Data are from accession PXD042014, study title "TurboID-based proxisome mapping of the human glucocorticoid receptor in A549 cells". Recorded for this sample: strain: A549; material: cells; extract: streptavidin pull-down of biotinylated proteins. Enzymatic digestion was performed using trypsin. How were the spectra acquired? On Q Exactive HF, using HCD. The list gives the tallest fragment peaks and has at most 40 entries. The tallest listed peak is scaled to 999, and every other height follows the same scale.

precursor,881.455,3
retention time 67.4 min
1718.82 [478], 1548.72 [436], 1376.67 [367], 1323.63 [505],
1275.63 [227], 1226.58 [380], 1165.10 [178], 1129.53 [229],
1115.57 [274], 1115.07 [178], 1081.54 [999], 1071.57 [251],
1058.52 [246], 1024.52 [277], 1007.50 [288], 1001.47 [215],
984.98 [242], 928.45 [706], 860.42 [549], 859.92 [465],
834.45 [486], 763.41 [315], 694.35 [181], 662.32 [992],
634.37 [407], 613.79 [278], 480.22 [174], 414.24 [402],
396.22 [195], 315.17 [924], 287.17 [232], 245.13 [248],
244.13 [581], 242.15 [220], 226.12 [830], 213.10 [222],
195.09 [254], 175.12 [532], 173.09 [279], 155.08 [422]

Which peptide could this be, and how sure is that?
* ATAAVIFLHGLGDTGHGW(kyn)AEAFAGIR (good, 90%)

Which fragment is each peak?
b2-H2O = 155.08; b2 = 173.09; y1 = 175.12; int(HG) = 195.09; b3-H2O = 226.12; int(AAV) = 242.15; b3 = 244.13; a4 = 287.17; b4 = 315.17; b5-H2O = 396.22; b5 = 414.24; y6 = 634.37; y7 = 763.41; y8 = 834.45; y17^2 = 859.92; y17^2+i = 860.42; y18^2 = 928.45; y19^2 = 984.98; y9-NH3 = 1007.50; y9 = 1024.52; y20^2 = 1058.52; y10 = 1081.54; y21^2 = 1115.07; y21^2+i = 1115.57; y12 = 1275.63; y13 = 1376.67; y15 = 1548.72; y17 = 1718.82

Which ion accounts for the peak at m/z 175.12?
m/z 175.12 is labelled y1, which refers to the last residue (R), charge 1+.

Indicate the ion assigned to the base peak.
m/z 1081.54 represents y10, namely the last 10 residues (GWAEAFAGIR), charge 1+.

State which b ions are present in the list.
b2, b3, b4 and b5.

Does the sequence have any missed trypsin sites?
No missed cleavages.